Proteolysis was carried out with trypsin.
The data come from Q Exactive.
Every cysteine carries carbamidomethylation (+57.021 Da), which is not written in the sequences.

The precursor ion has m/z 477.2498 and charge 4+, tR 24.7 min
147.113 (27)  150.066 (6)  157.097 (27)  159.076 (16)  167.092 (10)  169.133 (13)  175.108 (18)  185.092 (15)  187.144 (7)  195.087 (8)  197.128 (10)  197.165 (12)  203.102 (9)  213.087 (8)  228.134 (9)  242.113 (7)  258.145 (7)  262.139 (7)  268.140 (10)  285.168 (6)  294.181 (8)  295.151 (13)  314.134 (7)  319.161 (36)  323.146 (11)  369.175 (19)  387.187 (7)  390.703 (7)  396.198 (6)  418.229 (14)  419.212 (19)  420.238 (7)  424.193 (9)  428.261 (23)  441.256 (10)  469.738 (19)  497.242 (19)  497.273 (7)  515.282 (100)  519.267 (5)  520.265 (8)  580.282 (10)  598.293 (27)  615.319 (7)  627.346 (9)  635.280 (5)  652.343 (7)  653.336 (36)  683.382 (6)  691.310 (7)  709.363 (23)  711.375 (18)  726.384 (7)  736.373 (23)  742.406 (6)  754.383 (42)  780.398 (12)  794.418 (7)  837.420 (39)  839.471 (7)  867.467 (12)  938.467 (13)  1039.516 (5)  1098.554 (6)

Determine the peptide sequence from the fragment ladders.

The precursor m/z of 477.2498 at charge 4+ translates to a neutral mass of 1904.970 Da.

y-ion ladder, read starting at the C-terminus, from H2O plus a proton (19.018):
y1 147.113: +128.095 = K
y2 262.139: +115.026 = D
y3 319.161: +57.022 = G
y4 418.229: +99.068 = V
y5 515.282: +97.053 = P
y6 652.343: +137.061 = H
y7 709.363: +57.020 = G
y8 780.398: +71.035 = A
y9 837.420: +57.022 = G
y10 938.467: +101.047 = T
y11 1039.516: +101.049 = T
Gap between the last y ion and the whole peptide (MH+): 866.46 = a gap that this step does not resolve

The b series is read from the N-terminus and starts from a proton (1.007):
b(n) 157.097: +156.090 = a gap, perhaps R, or G + V
b(n) 441.256: +284.159 = a gap, perhaps Q + R
b(n) 653.336: +212.080 = a gap, perhaps D + P
b(n) 754.383: +101.047 = T
b(n) 867.467: +113.084 = L/I

Partial sequence: <156.090><284.159><212.080>TLTTGAGHPVGDK. L is written for L/I.

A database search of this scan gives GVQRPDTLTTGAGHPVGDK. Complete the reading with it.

156.090: GV, 156.090 by calculation
284.159: QR, 284.160 by calculation
212.080: PD, 212.080 by calculation
Its calculated mass is 1904.970 Da, and the precursor gives 1904.970.

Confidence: confident, 99%
Explained peaks: 147.11 is y_1 | 157.10 is b_2 | 159.08 is int TG | 167.09 is int GH-CO | 169.13 is int PV-CO | 175.11 is int TT-CO | 185.09 is int PD-CO | 195.09 is int GH | 197.13 is int PV | 203.10 is int TT | 213.09 is int PD | 228.13 is int VQ | 258.15 is y_5(2+) | 262.14 is y_2 | 285.17 is int QR | 314.13 is int PDT | 319.16 is y_3 | 323.15 is int GAGH | 369.18 is int PVGD | 390.70 is y_8(2+) | 418.23 is y_4 | 419.21 is y_9(2+) | 441.26 is b_4 | 469.74 is y_10(2+) | 497.27 is y_5-H2O | 515.28 is y_5 | 520.27 is y_11(2+) | 652.34 is y_6 | 653.34 is b_6 | 709.36 is y_7 | 726.38 is a_7 | 736.37 is b_7-H2O | 754.38 is b_7 | 780.40 is y_8 | 794.42 is b_16(2+) | 837.42 is y_9 | 839.47 is a_8 | 867.47 is b_8 | 938.47 is y_10 | 1039.52 is y_11